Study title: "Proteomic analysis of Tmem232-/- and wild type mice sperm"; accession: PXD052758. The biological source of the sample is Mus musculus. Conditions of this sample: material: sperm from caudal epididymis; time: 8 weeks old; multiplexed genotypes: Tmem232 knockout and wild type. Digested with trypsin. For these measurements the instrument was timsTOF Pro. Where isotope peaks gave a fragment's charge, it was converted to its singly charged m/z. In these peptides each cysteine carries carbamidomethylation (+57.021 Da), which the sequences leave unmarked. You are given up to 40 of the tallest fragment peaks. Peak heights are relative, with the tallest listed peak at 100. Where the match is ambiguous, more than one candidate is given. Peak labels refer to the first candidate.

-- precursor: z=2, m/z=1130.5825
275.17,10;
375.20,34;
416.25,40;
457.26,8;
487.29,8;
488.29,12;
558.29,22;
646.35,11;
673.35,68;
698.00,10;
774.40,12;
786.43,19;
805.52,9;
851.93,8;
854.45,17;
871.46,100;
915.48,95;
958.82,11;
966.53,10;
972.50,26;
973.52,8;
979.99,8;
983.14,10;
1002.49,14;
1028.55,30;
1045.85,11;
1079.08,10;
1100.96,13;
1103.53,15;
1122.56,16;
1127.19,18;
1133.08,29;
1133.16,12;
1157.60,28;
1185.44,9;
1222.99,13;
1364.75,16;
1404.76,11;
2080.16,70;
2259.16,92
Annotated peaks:
375.20: y3 +AER
488.29: y4 +L
646.35: y6 +GT
774.40: y7 +Q
871.46: y8 +P
972.50: y9 +T
1103.53: y10 +M
416.25: b3 +(+26.02)-LYL
487.29: b4 +A
673.35: b6 +GE
786.43: b7 +L
915.48: b8 +E
1028.55: b9 +L
1157.60: b10 +E
854.45: y8-NH3
275.17: a2
Possible identities:
1. (+26.02)-LYLAGELELEMTPQGTLAER: 90%
Mods: an acetaldehyde adduct on the N-terminus; Bond coverage: 13 of 19; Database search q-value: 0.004; Measured neutral mass: 2259.150 Da